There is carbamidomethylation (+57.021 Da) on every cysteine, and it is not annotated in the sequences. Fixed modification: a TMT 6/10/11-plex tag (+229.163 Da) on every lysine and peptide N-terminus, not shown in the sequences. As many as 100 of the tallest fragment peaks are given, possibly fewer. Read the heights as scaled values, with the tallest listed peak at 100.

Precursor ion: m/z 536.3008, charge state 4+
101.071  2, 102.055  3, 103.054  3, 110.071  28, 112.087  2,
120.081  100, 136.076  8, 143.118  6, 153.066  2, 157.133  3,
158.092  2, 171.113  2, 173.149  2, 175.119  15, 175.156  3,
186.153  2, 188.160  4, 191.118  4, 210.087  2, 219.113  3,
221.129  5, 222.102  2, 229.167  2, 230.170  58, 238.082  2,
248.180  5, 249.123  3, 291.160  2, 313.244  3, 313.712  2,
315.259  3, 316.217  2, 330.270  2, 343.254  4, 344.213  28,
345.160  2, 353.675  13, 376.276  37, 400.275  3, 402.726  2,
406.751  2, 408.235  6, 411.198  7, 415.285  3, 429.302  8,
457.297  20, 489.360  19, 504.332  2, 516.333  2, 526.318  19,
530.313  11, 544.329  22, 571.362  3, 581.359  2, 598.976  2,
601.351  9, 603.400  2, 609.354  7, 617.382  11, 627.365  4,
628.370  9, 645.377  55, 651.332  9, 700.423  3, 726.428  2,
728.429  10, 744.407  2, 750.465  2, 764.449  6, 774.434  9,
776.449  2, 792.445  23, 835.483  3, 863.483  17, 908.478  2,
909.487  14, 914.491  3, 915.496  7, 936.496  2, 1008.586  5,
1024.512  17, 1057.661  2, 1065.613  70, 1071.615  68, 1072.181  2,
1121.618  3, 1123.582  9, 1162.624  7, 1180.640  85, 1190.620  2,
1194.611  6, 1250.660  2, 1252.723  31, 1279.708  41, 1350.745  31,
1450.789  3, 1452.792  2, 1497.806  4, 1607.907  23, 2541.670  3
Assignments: 376.276 = y1 | 651.332 = y3 | 1008.586 = y4 | 1065.613 = y5 | 1180.640 = y6 | 1279.708 = y7 | 1350.745 = y8 | 1497.806 = y9 | 344.213 = b1 | 457.297 = b2 | 544.329 = b3 | 645.377 = b4 | 792.445 = b5 | 863.483 = b6 | 1162.624 = y6-H2O | 526.318 = b3-H2O | 627.365 = b4-H2O | 774.434 = b5-H2O | 316.217 = a1 | 429.302 = a2 | 516.333 = a3 | 617.382 = a4 | 764.449 = a5 | 835.483 = a6 | 143.118 = int(AV-CO) | 171.113 = int(AV) | 191.118 = int(FA-CO) | 219.113 = int(FA) | 221.129 = int(TF-CO) | 249.123 = int(TF) | 415.285 = int(GK) | 530.313 = int(DGK) | 120.081 = immonium F | 230.170 = tag ion
Sequence: NLSTFAVDGKDCK
Estimated confidence: 99%
PTMs: only the fixed ones; Matched intensity: 63%; Source protein: Glutamine amidotransferase-like class 1 domain-containing protein 3, mitochondrial (GATD3, P0DPI2); Protein's organism: Homo sapiens; Precursor neutral mass: 2141.174 Da; Residues the ladder does not order: D11-C12

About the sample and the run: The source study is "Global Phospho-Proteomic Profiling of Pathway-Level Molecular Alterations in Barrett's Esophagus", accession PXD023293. Source species: Homo sapiens. Recorded for this sample: material: esophageal biopsy; multiplexed: Barrett's esophagus, paired adjacent normal and non-Barrett's control biopsies. Proteolysis: trypsin. The measurements were made on Q Exactive HF-X. Fragments with a clear isotope pattern were recalculated as singly charged ions.